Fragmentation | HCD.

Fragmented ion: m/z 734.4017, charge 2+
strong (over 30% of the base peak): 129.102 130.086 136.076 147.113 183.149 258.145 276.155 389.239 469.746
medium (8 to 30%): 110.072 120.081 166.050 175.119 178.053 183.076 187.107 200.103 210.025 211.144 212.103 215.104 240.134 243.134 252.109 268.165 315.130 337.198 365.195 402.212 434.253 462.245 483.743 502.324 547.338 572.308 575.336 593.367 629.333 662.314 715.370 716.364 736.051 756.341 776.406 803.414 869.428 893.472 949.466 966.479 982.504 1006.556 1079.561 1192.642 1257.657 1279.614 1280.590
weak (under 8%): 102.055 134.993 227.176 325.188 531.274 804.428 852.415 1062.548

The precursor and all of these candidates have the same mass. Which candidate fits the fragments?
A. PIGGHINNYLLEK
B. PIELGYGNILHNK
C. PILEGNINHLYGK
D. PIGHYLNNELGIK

A fits best. Series b and y, matched ions: 20 for A, 4 for B, 4 for C and 6 for D.

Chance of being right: 0.99
Interpreted peaks: 102.055 is immonium E; 110.072 is immonium H; 129.102 is y1-H2O; 130.086 is y1-NH3; 136.076 is immonium Y; 147.113 is y1; 183.149 is a2; 211.144 is b2; 227.176 is internal LL; 243.134 is internal LE; 252.109 is internal GGH; 258.145 is y2-H2O; 268.165 is b3; 276.155 is y2; 325.188 is b4; 365.195 is internal HIN; 389.239 is y3; 402.212 is b8++; 434.253 is a5; 462.245 is b5; 483.743 is b9++; 502.324 is y4; 531.274 is b10-H2O++; 547.338 is a6; 572.308 is y9++; 575.336 is b6; 629.333 is y11++; 803.414 is b8; 893.472 is y7; 966.479 is b9; 1006.556 is y8; 1079.561 is b10; 1192.642 is b11; 1257.657 is y11